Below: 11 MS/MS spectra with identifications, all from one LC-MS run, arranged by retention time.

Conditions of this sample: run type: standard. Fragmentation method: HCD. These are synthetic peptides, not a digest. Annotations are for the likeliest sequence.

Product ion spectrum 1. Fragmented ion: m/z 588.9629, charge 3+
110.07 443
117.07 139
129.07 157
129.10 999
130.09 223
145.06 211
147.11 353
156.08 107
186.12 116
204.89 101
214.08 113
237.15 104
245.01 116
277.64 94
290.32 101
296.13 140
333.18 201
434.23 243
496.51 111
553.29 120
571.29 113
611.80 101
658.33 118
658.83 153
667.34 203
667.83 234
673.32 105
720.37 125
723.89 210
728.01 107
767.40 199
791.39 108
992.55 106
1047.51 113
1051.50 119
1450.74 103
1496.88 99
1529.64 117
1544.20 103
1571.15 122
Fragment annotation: 147.11 y1 +K | 333.18 y3 +GE | 434.23 y4 +T | 571.29 y5 +H | 553.29 y9 2+ | 667.34 y11 2+ +NN | 723.89 y12 2+ +L | 767.40 y13 2+ +S | 145.06 b2 +GS | 129.10 y1-H2O | 130.09 y1-NH3 | 658.33 y11-H2O 2+ | 658.83 y11-NH3 2+ | 214.08 b3-H2O | 117.07 a2 | 110.07 imm H
Suggested sequence: GSSSLNNHQRIHTGEK
Chance of being right: 0.99
Competing matches: none
Precursor error: +0.3 ppm | Observed mass: 1763.867 Da | Residues the ladder does not order: G1-S2, H8-I11, G14-E15

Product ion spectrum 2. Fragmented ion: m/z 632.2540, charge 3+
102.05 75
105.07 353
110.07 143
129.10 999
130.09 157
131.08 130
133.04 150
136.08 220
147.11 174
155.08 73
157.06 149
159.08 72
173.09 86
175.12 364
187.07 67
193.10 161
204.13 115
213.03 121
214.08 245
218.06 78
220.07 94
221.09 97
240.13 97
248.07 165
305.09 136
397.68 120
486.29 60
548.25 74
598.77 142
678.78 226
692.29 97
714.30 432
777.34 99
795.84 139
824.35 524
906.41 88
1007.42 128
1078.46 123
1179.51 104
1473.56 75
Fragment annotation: 175.12 y1 +R | 397.68 y6 2+ | 548.25 y9 2+ +ATE | 598.77 y10 2+ +T | 678.78 y11 2+ +C(+57.02) | 714.30 y12 2+ +A | 795.84 y13 2+ +Y | 824.35 y14 2+ +G | 248.07 b2 +SC(+57.02) | 305.09 b3 +G | 1007.42 y8-NH3 | 1078.46 y9-NH3 | 1179.51 y10-NH3 | 220.07 a2 | 155.08 internal TA-H2O | 173.09 internal TA | 193.10 internal GY-CO | 218.06 internal C(+57.02)G | 221.09 internal GY | 102.05 imm E | 133.04 imm C(cam) | 136.08 imm Y
Suggested sequence: SC(+57.02)GYAC(+57.02)TATESRTC(+57.02)DR
Chance of being right: 0.99
Competing matches: none
Precursor error: -0.1 ppm | Observed mass: 1893.740 Da | Residues the ladder does not order: S1-C2, A8-E10, S11-D15

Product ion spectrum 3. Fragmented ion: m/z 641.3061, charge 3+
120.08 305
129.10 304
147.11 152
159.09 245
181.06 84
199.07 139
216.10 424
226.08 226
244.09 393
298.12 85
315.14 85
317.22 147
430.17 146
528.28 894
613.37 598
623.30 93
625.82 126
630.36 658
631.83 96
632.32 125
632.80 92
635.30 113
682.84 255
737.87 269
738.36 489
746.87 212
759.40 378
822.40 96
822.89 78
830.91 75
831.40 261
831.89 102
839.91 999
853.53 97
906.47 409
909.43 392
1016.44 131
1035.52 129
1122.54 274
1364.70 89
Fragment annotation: 147.11 y1 +K | 317.22 y3 +GL | 630.36 y6 +GQQ | 759.40 y7 +E | 906.47 y8 +F | 1035.52 y9 +E | 1122.54 y10 +S | 625.82 y11 2+ +K | 682.84 y12 2+ +N | 746.87 y13 2+ +Q | 839.91 y14 2+ +W | 244.09 b2 +NE | 430.17 b3 +W | 1016.44 b8 | 129.10 y1-H2O | 737.87 y13-H2O 2+ | 738.36 y13-NH3 2+ | 830.91 y14-H2O 2+ | 831.40 y14-NH3 2+ | 226.08 b2-H2O | 216.10 a2 | 635.30 precursor-H2O 3+ | 315.14 internal WQ | 120.08 imm F | 159.09 imm W
Suggested sequence: NEWQNKSEFEGQQGLK
Chance of being right: 0.99
Competing matches: none
Precursor error: -0.1 ppm | Observed mass: 1920.896 Da | Residues the ladder does not order: N1-E2, G11-Q13, G14-L15

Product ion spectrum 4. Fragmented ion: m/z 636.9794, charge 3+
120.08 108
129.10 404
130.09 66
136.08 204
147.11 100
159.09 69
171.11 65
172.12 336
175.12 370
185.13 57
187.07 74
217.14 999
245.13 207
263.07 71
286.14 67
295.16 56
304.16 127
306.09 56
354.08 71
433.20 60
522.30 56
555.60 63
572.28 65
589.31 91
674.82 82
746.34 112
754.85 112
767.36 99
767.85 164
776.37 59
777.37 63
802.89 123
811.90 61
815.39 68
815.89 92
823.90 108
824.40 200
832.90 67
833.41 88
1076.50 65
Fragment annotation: 175.12 y1 +R | 304.16 y2 +E | 433.20 y3 +E | 589.31 y4 +R | 295.16 y4 2+ | 776.37 y13 2+ | 832.90 y14 2+ +L | 555.60 y14 3+ | 245.13 b2 +MI | 572.28 y4-NH3 | 674.82 y11-NH3 2+ | 767.36 y13-H2O 2+ | 767.85 y13-NH3 2+ | 823.90 y14-H2O 2+ | 217.14 a2 | 171.11 internal LG | 187.07 internal GE | 136.08 imm Y | 824.40 y14-H2O 2+ iso1 | 833.41 y14 2+ iso1
Suggested sequence: MILGEYTGRPSDREER
Chance of being right: 0.90
Competing matches: none
Precursor error: +0.2 ppm | Observed mass: 1907.916 Da | Residues the ladder does not order: M1-I2, G4-D12

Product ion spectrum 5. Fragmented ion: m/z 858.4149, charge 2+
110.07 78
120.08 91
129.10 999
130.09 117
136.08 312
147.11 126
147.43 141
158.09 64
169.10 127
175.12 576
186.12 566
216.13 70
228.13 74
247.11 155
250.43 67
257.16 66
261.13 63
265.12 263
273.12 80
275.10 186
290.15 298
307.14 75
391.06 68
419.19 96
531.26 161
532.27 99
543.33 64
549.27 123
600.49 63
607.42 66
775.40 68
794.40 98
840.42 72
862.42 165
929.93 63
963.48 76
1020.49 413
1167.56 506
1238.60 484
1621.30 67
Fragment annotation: 175.12 y1 +R | 290.15 y2 +D | 419.19 y3 +E | 532.27 y4 +I | 775.40 y7 +SGV | 862.42 y8 +S | 963.48 y9 +T | 1020.49 y10 +G | 1167.56 y11 +F | 1238.60 y12 +A | 549.27 b5 | 158.09 y1-NH3 | 273.12 y2-NH3 | 275.10 b2-H2O | 531.26 b5-H2O | 265.12 a2 | 186.12 internal GK | 257.16 internal GKA | 120.08 imm F | 136.08 imm Y
Suggested sequence: EYGKAFGTSSGVIEDR
Chance of being right: 0.99
Competing matches: none
Precursor error: -0.6 ppm | Observed mass: 1714.815 Da | Residues the ladder does not order: E1-K4, S10-V12

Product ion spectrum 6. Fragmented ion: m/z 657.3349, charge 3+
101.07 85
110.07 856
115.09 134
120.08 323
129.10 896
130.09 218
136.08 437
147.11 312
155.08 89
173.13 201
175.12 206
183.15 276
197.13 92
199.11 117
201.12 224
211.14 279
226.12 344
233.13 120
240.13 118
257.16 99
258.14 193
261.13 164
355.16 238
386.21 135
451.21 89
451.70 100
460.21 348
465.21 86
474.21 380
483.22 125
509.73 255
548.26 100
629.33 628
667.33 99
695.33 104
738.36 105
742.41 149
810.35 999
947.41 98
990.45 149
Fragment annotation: 147.11 y1 +K | 629.33 y5 | 742.41 y6 +L | 548.26 b4 | 695.33 b5 +F | 810.35 b6 +D | 947.41 b7 +H | 474.21 b7 2+ | 509.73 b8 2+ +A | 129.10 y1-H2O | 130.09 y1-NH3 | 257.16 y2-H2O | 258.14 y2-NH3 | 386.21 y3-H2O | 465.21 b7-H2O 2+ | 667.33 a5 | 183.15 internal PL-CO | 211.14 internal PL | 226.12 internal PQ | 355.16 internal PQE | 483.22 internal PQEQ | 101.07 imm Q | 110.07 imm H | 120.08 imm F | 136.08 imm Y
Suggested sequence: YRNNFDHAPLLPQEQK
Chance of being right: 0.99
Competing matches: none
Precursor error: +1.1 ppm | Observed mass: 1968.983 Da | Residues the ladder does not order: Y1-N4, P9-L10, P12-Q15

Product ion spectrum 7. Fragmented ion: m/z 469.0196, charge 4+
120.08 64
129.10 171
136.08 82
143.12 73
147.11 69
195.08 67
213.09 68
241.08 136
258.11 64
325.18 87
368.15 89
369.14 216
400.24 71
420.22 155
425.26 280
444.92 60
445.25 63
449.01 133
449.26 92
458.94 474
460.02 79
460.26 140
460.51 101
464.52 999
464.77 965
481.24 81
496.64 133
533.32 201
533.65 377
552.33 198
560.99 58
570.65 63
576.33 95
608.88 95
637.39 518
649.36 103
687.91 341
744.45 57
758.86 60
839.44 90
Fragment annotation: 147.11 y1 +K | 649.36 y5 | 325.18 y5 2+ | 552.33 y9 2+ | 608.88 y10 2+ +I | 637.39 y11 2+ +G | 425.26 y11 3+ | 687.91 y12 2+ +T | 458.94 y12 3+ | 744.45 y13 2+ +L | 496.64 y13 3+ | 258.11 b2 +QE | 129.10 y1-H2O | 241.08 b2-NH3 | 368.15 b3-H2O | 369.14 b3-NH3 | 481.24 b4-H2O | 464.52 precursor-H2O 4+ | 464.77 precursor-NH3 4+ | 136.08 imm Y
Suggested sequence: QEQLTGIGRIKPELYK
Chance of being right: 0.99
Competing matches: none
Precursor error: +1.3 ppm | Observed mass: 1872.049 Da | Residues the ladder does not order: Q1-E2, G8-K11, P12-Y15

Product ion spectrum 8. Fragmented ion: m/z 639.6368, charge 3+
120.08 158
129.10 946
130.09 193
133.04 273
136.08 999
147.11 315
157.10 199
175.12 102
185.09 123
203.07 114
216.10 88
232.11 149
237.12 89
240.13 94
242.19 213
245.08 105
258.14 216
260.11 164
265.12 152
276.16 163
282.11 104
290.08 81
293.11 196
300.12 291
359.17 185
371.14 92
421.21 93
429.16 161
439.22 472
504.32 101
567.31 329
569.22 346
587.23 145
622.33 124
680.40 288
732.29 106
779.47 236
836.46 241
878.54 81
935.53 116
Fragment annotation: 147.11 y1 +K | 276.16 y2 +E | 439.22 y3 +Y | 567.31 y4 +K | 680.40 y5 +L | 779.47 y6 +V | 878.54 y7 +V | 185.09 b2 +PS | 300.12 b3 +D | 429.16 b4 +E | 587.23 b6 +GT | 129.10 y1-H2O | 130.09 y1-NH3 | 258.14 y2-H2O | 421.21 y3-H2O | 282.11 b3-H2O | 569.22 b6-H2O | 732.29 b7-H2O | 157.10 a2 | 203.07 internal SD | 232.11 internal C(+57.02)V-CO | 237.12 internal TY-CO | 242.19 internal LK | 245.08 internal DE | 260.11 internal C(+57.02)V | 265.12 internal TY | 290.08 internal EC(+57.02) | 293.11 internal YE | 359.17 internal C(+57.02)VV | 504.32 internal VLKY | 133.04 imm C(cam) | 136.08 imm Y
Suggested sequence: PSDEGTYEC(+57.02)VVLKYEK
Chance of being right: 0.99
Competing matches: none
Precursor error: +0.6 ppm | Observed mass: 1915.889 Da | Residues the ladder does not order: P1-S2, G5-T6, Y7-C9

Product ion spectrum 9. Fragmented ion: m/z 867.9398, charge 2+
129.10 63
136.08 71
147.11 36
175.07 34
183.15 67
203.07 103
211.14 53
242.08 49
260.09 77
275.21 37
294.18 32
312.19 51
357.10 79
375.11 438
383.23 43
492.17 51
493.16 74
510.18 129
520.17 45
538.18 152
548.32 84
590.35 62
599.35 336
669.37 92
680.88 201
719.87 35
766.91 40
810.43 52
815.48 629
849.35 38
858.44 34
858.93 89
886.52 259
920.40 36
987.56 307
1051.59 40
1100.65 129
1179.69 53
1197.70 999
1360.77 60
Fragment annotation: 147.11 y1 +K | 275.21 y2 +K | 548.32 y4 +SW | 815.48 y7 +PGL | 886.52 y8 +A | 987.56 y9 +T | 1100.65 y10 +L | 1197.70 y11 +P | 599.35 y11 2+ | 1360.77 y12 +Y | 680.88 y12 2+ | 766.91 y14 2+ +GD | 810.43 y15 2+ +S | 203.07 b2 +DS | 260.09 b3 +G | 375.11 b4 +D | 538.18 b5 +Y | 920.40 b9 | 129.10 y1-H2O | 1179.69 y11-H2O | 590.35 y11-H2O 2+ | 242.08 b3-H2O | 357.10 b4-H2O | 520.17 b5-H2O | 175.07 a2 | 510.18 a5 | 858.93 precursor-H2O 2+ | 183.15 internal PL-CO | 211.14 internal PL | 294.18 internal PLT-H2O | 312.19 internal PLT | 383.23 internal PLTA | 669.37 internal PGLSWK | 136.08 imm Y
Suggested sequence: DSGDYPLTAPGLSWKK
Chance of being right: 0.99
Competing matches: none
Precursor error: +1.5 ppm | Observed mass: 1733.865 Da | Residues the ladder does not order: P10-L12, S13-W14

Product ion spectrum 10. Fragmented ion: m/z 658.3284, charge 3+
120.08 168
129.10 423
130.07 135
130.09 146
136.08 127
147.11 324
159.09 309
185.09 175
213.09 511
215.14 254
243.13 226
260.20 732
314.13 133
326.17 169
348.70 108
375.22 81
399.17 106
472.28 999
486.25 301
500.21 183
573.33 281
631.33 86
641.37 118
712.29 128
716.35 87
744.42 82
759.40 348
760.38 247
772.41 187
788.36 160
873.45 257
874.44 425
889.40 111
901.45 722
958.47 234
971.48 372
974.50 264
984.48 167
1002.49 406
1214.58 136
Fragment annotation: 147.11 y1 +K | 260.20 y2 +I | 375.22 y3 +D | 472.28 y4 +P | 573.33 y5 +T | 759.40 y6 +W | 874.44 y7 +D | 971.48 y8 +P | 486.25 y8 2+ | 243.13 b2 +IE | 641.37 b5 +IRE | 772.41 b6 +M | 901.45 b7 +E | 1002.49 b8 +T | 1214.58 b10 +PD | 129.10 y1-H2O | 130.09 y1-NH3 | 984.48 b8-H2O | 215.14 a2 | 873.45 a7 | 974.50 a8 | 185.09 internal PD-CO | 213.09 internal PD | 314.13 internal TPD | 326.17 internal PDI | 399.17 internal PDW | 500.21 internal TPDW | 712.29 internal PDWTPD | 159.09 imm W
Suggested sequence: IEIREMETPDWTPDIK
Chance of being right: 0.99
Competing matches: none
Precursor error: +1.1 ppm | Observed mass: 1971.963 Da | Residues the ladder does not order: I1-E2, I3-E5

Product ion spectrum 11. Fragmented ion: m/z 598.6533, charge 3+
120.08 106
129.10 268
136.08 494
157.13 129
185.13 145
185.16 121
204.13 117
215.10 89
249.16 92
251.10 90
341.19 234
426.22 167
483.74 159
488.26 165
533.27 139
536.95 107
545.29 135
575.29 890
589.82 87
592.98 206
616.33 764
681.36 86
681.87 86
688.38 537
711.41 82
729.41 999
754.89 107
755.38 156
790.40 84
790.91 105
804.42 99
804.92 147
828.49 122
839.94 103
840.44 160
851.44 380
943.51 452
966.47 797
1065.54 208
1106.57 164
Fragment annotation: 204.13 y2 +GK | 341.19 y3 +H | 488.26 y4 +F | 575.29 y5 +S | 688.38 y6 +I | 851.44 y7 +Y | 426.22 y7 2+ | 966.47 y8 +D | 483.74 y8 2+ | 1065.54 y9 +V | 533.27 y9 2+ | 589.82 y10 2+ +L | 681.87 y12 2+ +LA | 545.29 b5 | 616.33 b6 +A | 729.41 b7 +L | 828.49 b8 +V | 943.51 b9 +D | 1106.57 b10 +Y | 129.10 y1-H2O | 711.41 b7-H2O | 592.98 precursor-NH3 3+ | 157.13 internal LA-CO | 185.13 internal LA | 215.10 internal VD | 120.08 imm F | 136.08 imm Y
Suggested sequence: KDTSLALVDYISFHGK
Chance of being right: 0.99
Competing matches: none
Precursor error: +1.2 ppm | Observed mass: 1792.938 Da | Residues the ladder does not order: K1-S4, G15-K16